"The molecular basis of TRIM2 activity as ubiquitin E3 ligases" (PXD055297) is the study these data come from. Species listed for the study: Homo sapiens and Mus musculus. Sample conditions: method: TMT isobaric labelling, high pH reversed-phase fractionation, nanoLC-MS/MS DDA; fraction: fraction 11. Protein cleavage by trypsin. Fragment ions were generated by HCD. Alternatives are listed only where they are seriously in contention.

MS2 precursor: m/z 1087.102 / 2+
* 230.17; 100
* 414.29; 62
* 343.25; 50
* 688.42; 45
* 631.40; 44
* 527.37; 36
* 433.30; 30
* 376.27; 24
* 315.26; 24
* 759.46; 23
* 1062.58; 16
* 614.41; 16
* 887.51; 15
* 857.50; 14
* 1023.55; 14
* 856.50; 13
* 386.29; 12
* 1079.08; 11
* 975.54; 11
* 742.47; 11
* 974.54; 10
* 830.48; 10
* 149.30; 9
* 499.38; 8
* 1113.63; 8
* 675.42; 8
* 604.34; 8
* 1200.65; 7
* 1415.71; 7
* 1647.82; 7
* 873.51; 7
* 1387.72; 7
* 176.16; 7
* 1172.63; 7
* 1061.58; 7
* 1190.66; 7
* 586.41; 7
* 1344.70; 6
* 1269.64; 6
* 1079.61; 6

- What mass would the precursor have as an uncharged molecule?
  It is 2172.189 Da, since (m/z − 1.00728) × 2 gives that value.

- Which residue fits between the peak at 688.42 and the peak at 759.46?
  The residue mass of alanine (A) is 71.04, which matches the gap of 71.04.

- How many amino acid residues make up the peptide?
  The peptide has 18 residues.

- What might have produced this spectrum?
  (tmt)-LALSQNQQSSGAAGPTGK(tmt)
Confidence: 0.99
Not ruled out: n/a

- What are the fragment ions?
  376.27	y1
433.30	y2
631.40	y4
688.42	y5
759.46	y6
830.48	y7
887.51	y8
974.54	y9
1061.58	y10
343.25	b1
414.29	b2
527.37	b3
614.41	b4
742.47	b5
856.50	b6
315.26	a1
386.29	a2
499.38	a3
586.41	a4
230.17	whole tag
857.50	b6+i
975.54	y9+i